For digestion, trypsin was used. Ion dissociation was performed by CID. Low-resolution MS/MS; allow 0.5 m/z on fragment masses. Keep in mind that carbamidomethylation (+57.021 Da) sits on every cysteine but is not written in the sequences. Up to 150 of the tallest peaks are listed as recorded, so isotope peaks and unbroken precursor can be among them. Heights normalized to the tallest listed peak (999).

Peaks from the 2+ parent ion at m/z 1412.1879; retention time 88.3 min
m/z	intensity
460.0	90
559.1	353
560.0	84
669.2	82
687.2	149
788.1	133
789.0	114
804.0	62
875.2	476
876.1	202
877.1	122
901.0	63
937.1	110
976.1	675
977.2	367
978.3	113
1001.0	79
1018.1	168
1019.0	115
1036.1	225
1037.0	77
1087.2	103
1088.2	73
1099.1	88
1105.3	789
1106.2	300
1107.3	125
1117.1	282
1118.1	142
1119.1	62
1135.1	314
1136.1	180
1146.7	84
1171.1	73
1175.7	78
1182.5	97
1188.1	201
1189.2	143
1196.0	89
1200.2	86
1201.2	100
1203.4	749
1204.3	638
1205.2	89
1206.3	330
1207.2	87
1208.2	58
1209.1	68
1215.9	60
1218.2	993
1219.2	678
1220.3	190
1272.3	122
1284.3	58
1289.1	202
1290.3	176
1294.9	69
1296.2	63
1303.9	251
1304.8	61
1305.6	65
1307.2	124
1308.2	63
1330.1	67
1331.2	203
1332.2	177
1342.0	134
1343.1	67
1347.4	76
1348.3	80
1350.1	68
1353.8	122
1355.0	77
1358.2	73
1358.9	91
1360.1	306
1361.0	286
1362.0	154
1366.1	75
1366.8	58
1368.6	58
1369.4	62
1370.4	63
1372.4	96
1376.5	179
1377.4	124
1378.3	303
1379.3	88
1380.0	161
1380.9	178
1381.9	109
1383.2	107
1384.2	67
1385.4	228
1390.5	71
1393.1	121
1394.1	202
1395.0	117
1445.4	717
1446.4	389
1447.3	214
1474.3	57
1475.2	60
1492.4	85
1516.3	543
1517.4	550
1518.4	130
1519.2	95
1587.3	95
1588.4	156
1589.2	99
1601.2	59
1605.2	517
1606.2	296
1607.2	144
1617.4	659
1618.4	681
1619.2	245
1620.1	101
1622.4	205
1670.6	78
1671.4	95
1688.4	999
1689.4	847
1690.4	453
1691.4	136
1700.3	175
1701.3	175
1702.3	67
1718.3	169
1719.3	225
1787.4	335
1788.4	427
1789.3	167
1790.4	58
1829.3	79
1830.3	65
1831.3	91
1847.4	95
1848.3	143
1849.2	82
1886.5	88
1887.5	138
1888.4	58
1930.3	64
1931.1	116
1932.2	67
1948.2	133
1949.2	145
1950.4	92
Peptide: TDAEGGFGSDVVATANILETSTQVIDGR
Probability: 99%
Modified residues: none | Molecular formula: C118H191N33O47 | Mass error: +1.5 ppm | Matched intensity: 51% | Cleavages seen: 16 of 27 | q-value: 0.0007 | Stretches of unproven order: T1-D2, A3-D10, I25-R28
Assignments: 460.0: y4, 559.1: y5, 560.0: y5 13C, 687.2: y6, 788.1: y7, 804.0: b9-H2O, 875.2: y8, 876.1: y8 13C, 937.1: b10, 976.1: y9, 977.2: y9 13C, 1018.1: b11-H2O, 1019.0: b11-H2O 13C, 1036.1: b11, 1037.0: b11 13C, 1087.2: y10-H2O, 1105.3: y10, 1106.2: y10 13C, 1117.1: b12-H2O, 1118.1: b12-H2O 13C, 1135.1: b12, 1136.1: b12 13C, 1201.2: y11-NH3, 1206.3: b13, 1207.2: b13 13C, 1218.2: y11, 1219.2: y11 13C, 1303.9: y26²⁺, 1307.2: b14, 1308.2: b14 13C, 1331.2: y12, 1332.2: y12 13C, 1378.3: b15, 1379.3: b15 13C, 1445.4: y13, 1446.4: y13 13C, 1474.3: b16-H2O, 1475.2: b16-NH3, 1492.4: b16, 1516.3: y14, 1517.4: y14 13C, 1587.3: b17-H2O, 1588.4: b17-NH3, 1617.4: y15, 1618.4: y15 13C, 1670.6: y16-H2O, 1688.4: y16, 1689.4: y16 13C, 1847.4: b19